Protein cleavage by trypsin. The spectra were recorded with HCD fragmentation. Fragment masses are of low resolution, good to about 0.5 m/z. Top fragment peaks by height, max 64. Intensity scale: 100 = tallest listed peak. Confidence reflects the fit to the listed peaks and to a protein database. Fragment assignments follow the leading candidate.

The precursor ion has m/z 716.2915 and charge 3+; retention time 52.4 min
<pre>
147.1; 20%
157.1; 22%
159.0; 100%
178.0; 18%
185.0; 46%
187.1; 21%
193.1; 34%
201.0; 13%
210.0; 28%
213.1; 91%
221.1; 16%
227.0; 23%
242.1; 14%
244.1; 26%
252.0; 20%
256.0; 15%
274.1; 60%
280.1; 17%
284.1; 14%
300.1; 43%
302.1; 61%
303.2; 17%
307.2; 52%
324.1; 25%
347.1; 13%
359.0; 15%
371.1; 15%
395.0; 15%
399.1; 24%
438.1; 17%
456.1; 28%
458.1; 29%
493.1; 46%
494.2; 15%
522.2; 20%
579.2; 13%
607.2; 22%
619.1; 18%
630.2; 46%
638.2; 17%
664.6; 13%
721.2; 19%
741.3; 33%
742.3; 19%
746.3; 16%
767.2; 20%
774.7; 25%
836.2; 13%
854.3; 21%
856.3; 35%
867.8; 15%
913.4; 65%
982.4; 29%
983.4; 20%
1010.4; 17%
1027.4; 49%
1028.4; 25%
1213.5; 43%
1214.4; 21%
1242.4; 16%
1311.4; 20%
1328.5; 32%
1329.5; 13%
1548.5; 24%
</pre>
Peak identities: 147.1: y1, 159.0: imm. W, 201.0: b2, 280.1: b3-18, 300.1: b5(2+), 307.2: y2, 395.0: b4-18, 493.1: y3, 494.2: y3 isotope, 579.2: y9(2+) or y14(3+), 607.2: y10(2+), 630.2: y4, 638.2: b6-18, 664.6: y11(2+), 741.3: y5-18, 746.3: y12(2+), 774.7: y13(2+), 856.3: y6, 867.8: y14(2+), 913.4: y7, 1010.4: y8-17, 1027.4: y8, 1028.4: y8 isotope, 1213.5: y10, 1214.4: y10 isotope, 1311.4: y11-17, 1328.5: y11, 1329.5: y11 isotope, 1548.5: y13
Likeliest peptide: [Acetyl]-ASPDWGYDGENGPEHWC[Carbamidomethyl]K - 0.99
Theoretical neutral mass: 2145.8487 Da; Mass error: +1.9 ppm; Cleavages seen: 13 of 17; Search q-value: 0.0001; Order not fixed by the main ion series: A1-S2, P3-D4, G9-E10, P13-E14